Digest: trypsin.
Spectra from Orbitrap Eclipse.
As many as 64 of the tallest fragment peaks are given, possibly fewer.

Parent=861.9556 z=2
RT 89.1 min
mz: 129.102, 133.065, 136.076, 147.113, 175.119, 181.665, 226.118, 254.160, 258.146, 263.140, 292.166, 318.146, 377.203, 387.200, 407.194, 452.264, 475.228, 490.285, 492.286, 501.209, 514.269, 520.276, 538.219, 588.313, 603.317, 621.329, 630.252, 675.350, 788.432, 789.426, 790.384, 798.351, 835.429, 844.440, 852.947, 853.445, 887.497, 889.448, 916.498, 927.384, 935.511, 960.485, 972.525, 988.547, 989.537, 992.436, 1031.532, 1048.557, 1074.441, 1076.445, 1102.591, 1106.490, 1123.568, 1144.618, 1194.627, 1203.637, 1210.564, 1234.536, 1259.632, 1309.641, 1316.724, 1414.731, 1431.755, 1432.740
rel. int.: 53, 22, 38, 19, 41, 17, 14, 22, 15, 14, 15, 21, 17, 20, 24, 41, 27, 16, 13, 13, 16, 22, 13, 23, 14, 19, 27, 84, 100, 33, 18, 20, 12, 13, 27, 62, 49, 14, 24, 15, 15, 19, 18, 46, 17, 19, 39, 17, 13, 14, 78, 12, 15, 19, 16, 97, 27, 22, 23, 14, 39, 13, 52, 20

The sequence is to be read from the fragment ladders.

Charge 2+ and m/z 861.9556 put the neutral mass of the precursor at 1721.897 Da.

y ions, from the C-terminus, starting at water plus a proton (19.018):
y1 175.119: +156.101 = R
y ion 475.228: +300.109 = possibly H + Y, or N + W (order not shown)
y ion 588.313: +113.085 = L/I
y ion 675.350: +87.037 = S
y ion 788.432: +113.082 = L/I
y ion 887.497: +99.065 = V
y ion 988.547: +101.050 = T
y ion 1102.591: +114.044 = N
y ion 1203.637: +101.046 = T
y ion 1316.724: +113.087 = L/I
y ion 1431.755: +115.031 = D
How far from the last y ion to MH+? 291.15 = possibly K + Y (order not shown)

Start at 1.007 (a proton) and follow the b series from the N-terminus:
b2 292.166: +291.159 = possibly K + Y (order not shown)
b3 407.194: +115.028 = D
b4 520.276: +113.082 = L/I
b5 621.329: +101.053 = T
b ion 1048.557: +427.228 = a stretch that the mass alone does not identify

That gives [291.159]DLTNTVLSL[300.109]R; these steps do not settle the rest. L is written for L/I.

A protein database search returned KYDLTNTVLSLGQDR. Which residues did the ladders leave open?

The gap of 291.159 is KY, calculated 291.158.
The gap of 300.109 is GQD, calculated 300.107.
Its calculated mass is 1721.895 Da, and the precursor gives 1721.897.

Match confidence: confident
Peaks accounted for: 136.076: imm. Y, 175.119: y_1, 258.146: int. SLG, 292.166: b_2, 407.194: b_3, 475.228: y_4, 492.286: a_4, 520.276: b_4, 588.313: y_5, 603.317: b_5-H2O, 621.329: b_5, 675.350: y_6, 788.432: y_7, 852.947: precursor-H2O²⁺, 853.445: precursor-NH3²⁺, 887.497: y_8, 988.547: y_9, 1031.532: b_9-NH3, 1048.557: b_9, 1102.591: y_10, 1203.637: y_11, 1316.724: y_12, 1414.731: y_13-NH3, 1431.755: y_13
Probably co-isolated: RNDDEPAEM(+15.99)LSIADVEIDVPAHK [z=3] - 147.113: y_1, 452.264: y_4, 501.209: b_4, 630.252: b_5, 927.384: b_8